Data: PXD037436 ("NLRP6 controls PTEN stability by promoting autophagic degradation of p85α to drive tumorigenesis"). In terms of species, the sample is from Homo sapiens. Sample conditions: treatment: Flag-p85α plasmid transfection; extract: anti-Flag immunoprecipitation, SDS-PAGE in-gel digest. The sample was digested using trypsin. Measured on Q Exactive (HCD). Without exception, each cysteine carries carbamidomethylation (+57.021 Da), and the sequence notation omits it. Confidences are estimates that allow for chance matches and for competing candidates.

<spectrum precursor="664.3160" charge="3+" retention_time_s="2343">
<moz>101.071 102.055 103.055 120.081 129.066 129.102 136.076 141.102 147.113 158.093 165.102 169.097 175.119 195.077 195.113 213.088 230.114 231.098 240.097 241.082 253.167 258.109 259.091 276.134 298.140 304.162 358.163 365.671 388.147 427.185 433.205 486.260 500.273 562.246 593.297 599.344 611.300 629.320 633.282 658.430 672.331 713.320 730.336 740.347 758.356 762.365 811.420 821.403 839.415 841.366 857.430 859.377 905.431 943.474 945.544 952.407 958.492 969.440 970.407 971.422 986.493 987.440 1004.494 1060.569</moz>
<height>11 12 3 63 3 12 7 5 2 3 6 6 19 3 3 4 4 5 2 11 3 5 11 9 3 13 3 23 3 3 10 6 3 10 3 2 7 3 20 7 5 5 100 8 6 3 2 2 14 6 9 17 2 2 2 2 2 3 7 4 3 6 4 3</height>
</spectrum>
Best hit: EEIKEEVFQEPAEEER, 0.99
Modified residues: none
Chemical formula: C85H131N21O34
Error: +4.7 ppm
Explained intensity: 81%
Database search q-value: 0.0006
Measured neutral mass: 1989.926 Da
Order taken from the database: I3-K4
Fragment ions:
* 101.071 = immonium Q
* 102.055 = a1
* 120.081 = immonium F
* 141.102 = int PA-CO
* 158.093 = y1-NH3
* 169.097 = int PA
* 175.119 = y1
* 230.114 = int QE-CO
* 231.098 = a2
* 240.097 = int QE-H2O
* 241.082 = b2-H2O
* 258.109 = int QE
* 259.091 = b2
* 276.134 = int FQ
* 298.140 = int EPA
* 304.162 = y2
* 358.163 = int EEV
* 365.671 = y6++
* 427.185 = int EPAE
* 433.205 = y3
* 500.273 = b4
* 562.246 = y4
* 611.300 = b5-H2O
* 629.320 = b5
* 633.282 = y5
* 730.336 = y6
* 740.347 = b6-H2O
* 758.356 = b6
* 839.415 = b7-H2O
* 841.366 = y7-H2O
* 857.430 = b7
* 859.377 = y7
* 970.407 = y8-NH3
* 987.440 = y8
* 1004.494 = b8